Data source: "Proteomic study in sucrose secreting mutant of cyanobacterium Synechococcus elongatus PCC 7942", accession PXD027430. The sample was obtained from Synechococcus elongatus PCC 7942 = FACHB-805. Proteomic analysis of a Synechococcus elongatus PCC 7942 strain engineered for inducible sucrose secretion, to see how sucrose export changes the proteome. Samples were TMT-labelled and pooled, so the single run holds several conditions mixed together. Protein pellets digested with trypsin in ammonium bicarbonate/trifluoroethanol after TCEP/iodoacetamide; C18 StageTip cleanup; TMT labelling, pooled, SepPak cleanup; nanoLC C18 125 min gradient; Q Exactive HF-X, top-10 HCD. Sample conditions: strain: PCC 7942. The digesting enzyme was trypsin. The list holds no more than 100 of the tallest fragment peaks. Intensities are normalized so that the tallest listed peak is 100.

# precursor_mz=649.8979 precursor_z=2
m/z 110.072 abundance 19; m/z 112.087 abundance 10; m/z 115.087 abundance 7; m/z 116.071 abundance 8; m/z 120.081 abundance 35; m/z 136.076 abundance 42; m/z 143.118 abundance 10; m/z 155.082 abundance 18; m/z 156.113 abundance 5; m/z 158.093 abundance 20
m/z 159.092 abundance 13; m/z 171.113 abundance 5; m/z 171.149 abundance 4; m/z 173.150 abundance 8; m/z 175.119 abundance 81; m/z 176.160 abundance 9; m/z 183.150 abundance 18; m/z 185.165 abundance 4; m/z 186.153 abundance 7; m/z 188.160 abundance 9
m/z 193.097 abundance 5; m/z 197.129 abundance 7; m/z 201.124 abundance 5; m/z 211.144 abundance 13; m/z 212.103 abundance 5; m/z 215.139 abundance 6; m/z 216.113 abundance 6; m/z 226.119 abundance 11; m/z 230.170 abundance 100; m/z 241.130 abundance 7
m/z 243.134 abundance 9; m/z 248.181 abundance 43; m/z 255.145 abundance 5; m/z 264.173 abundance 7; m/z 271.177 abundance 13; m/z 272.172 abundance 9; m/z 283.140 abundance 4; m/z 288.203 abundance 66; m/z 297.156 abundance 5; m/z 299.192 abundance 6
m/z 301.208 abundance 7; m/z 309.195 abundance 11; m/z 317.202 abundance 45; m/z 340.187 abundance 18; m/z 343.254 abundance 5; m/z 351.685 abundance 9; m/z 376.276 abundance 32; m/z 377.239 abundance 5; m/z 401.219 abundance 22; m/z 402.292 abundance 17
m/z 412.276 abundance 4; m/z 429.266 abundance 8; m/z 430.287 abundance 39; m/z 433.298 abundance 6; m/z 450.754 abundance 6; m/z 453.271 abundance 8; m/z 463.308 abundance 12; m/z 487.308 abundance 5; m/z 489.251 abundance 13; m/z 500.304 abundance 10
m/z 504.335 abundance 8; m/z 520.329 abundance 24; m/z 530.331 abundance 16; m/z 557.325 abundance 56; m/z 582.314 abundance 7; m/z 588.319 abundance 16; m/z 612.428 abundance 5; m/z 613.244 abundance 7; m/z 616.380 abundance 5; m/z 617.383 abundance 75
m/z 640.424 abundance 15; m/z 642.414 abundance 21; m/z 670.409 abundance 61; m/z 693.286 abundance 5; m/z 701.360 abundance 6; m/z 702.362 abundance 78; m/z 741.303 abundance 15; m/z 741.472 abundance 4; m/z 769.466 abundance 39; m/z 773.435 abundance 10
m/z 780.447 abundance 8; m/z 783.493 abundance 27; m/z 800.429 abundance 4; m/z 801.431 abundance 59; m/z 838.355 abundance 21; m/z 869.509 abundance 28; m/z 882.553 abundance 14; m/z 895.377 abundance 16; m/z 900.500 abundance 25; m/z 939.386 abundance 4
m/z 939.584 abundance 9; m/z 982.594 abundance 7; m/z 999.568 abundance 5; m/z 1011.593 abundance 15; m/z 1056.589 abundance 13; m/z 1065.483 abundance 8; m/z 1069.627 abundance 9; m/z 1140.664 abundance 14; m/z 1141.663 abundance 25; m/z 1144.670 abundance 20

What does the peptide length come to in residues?
Peptide length = 9 residues.

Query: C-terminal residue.
The residue is arginine (R).

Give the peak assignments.
175.12 is y1 +R, 288.20 is y2 +I, 530.33 is y4 +LE, 869.51 is y7 +PIE, 982.59 is y8 +L, 317.20 is b1 +[TMT6plex]-S, 430.29 is b2 +L, 640.42 is b4 +PI, 769.47 is b5 +E, 882.55 is b6 +L, 1011.59 is b7 +E, 158.09 is y1-NH3, 271.18 is y2-NH3, 412.28 is b2-H2O, 402.29 is a2, 612.43 is a4, 741.47 is a5, 340.19 is PIE internal, 453.27 is LPIE internal, 582.31 is PIELE internal, 112.09 is imm R-NH3, 230.17 is intact tag

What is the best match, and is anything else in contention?
[TMT6plex]-SLPIELEIR
Conf.: 0.99
Probably co-isolated: [TMT6plex]-DSGVNVVVGLYPGSK[TMT6plex] (3+, m/z 650.38): 376.28 is y1, 463.31 is y2, 489.25 is b3, 520.33 is y3, 588.32 is b4, 617.38 is y4, 702.36 is b5, 780.45 is y5, 801.43 is b6, 900.50 is b7, 999.57 is b8, 1056.59 is b9